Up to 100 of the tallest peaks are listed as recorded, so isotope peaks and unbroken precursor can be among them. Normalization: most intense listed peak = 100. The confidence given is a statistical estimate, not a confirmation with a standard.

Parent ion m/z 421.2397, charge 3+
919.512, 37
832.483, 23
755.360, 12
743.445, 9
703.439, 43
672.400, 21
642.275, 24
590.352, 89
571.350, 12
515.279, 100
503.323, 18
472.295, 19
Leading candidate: TIQSEISDLKK
Certainty: very strong, 99%
Modified residues: none
Calculated monoisotopic mass: 1260.6925 Da
Cleavages seen: 5 of 10
Precursor neutral mass: 1260.697 Da
Peak identities: 503.323 y4; 515.279 y9-H2O++; 590.352 y5; 703.439 y6; 832.483 y7; 919.512 y8

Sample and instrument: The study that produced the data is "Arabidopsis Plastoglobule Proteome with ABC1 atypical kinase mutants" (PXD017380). This sample is of Arabidopsis thaliana origin. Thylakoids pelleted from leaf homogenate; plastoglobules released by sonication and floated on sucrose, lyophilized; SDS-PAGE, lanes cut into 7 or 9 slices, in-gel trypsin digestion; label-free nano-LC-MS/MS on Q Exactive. The proteins underwent trypsin digestion. Spectrometer: Q Exactive.